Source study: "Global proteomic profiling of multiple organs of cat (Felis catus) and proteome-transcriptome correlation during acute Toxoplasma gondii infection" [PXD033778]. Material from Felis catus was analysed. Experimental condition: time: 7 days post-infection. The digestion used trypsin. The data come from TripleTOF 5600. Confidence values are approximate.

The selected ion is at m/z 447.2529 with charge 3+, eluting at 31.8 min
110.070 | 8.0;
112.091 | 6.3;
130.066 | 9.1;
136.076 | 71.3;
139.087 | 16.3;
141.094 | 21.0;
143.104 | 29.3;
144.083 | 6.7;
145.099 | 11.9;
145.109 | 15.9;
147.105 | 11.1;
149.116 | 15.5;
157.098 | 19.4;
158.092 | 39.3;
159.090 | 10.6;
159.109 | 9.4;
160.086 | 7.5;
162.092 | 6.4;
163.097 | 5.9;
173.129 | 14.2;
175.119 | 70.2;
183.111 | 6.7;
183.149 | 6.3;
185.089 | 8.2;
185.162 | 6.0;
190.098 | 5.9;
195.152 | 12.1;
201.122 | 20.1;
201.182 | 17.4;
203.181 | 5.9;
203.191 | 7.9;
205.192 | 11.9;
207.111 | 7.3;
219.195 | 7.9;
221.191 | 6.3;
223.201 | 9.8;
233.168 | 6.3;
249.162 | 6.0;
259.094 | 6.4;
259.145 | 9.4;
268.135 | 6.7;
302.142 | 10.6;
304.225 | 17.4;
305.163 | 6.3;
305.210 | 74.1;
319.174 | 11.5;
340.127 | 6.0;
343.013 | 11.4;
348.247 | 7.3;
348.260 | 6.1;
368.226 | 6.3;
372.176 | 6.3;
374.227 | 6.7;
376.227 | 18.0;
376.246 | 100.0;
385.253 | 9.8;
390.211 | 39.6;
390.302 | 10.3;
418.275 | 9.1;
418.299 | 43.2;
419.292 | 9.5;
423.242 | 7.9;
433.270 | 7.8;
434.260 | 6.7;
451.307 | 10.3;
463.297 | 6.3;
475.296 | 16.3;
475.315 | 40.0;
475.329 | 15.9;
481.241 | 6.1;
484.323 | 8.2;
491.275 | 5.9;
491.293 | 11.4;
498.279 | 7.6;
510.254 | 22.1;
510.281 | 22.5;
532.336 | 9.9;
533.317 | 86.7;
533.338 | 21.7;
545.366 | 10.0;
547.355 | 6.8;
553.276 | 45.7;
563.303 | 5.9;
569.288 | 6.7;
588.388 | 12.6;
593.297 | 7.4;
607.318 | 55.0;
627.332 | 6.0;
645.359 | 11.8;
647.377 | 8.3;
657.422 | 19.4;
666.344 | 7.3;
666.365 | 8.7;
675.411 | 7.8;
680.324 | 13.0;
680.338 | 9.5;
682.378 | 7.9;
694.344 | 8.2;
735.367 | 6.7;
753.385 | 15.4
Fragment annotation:
- 175.119: y1
- 423.242: y3
- 607.318: y5
- 694.344: y6
- 418.299: b1
- 533.317: b2
- 158.092: y1-NH3
- 305.163: y2-NH3
- 390.302: a1
- 305.210: cleaved tag
Likeliest peptide: [+304.2054]-IDISPSTFR
Estimated confidence: confident, 98%
Chemical formula: C53[13C]7H98N15[15N]O18 | Precursor error: -6.1 ppm | Backbone bonds with an ion: 6 of 8 | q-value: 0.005 | Protein match: Thyroid hormone receptor associated protein 3 (THRAP3, A0ABI7YUA9) | Precursor neutral mass: 1338.737 Da | Residues whose order the peaks leave open: P5-S6, T7-F8